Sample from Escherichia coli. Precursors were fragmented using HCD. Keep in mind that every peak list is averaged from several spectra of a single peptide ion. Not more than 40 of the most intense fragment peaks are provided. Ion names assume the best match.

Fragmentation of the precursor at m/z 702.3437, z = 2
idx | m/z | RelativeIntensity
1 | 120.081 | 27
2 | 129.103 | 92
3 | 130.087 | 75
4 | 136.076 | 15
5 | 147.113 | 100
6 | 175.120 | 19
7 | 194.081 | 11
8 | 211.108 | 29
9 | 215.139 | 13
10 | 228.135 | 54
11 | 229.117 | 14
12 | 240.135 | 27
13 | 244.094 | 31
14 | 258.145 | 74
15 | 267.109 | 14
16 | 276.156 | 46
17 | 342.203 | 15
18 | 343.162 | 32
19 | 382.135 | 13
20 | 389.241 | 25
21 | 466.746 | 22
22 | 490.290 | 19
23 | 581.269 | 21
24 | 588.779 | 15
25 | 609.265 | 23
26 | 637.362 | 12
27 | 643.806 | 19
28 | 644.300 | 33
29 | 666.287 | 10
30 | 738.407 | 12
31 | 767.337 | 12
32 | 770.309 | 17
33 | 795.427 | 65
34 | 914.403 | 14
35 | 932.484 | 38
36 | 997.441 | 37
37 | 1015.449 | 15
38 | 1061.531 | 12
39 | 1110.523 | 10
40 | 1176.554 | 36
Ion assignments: {"147.113": "y1", "276.156": "y2", "389.241": "y3", "490.290": "y4", "637.362": "y5", "738.407": "y6", "795.427": "y7", "932.484": "y8", "466.746": "y8++", "1061.531": "y9", "1176.554": "y10", "588.779": "y10++", "228.135": "b2", "343.162": "b3", "609.265": "b5", "666.287": "b6", "767.337": "b7", "914.403": "b8", "1015.449": "b9", "129.103": "y1-H2O", "130.087": "y1-NH3", "258.145": "y2-H2O", "643.806": "y11-H2O++", "644.300": "y11-NH3++", "211.108": "b2-NH3", "997.441": "b9-H2O", "1110.523": "b10-H2O", "581.269": "a5", "215.139": "int TL", "244.094": "int QD", "267.109": "int EH", "382.135": "int DEH", "120.081": "immonium F"}
ID: VQDEHGTFTLEK
Est. probability: 99%
Mods: none | Elemental formula: C61H94N16O22 | Calculated monoisotopic mass: 1402.6729 Da | Matched intensity: 90% | Backbone bonds with an ion: 10 of 11 | Protein: Fe(3+) dicitrate-binding periplasmic protein FecB (fecB, P15028) | Location: 24-35 | Residues the ladder does not order: V1-Q2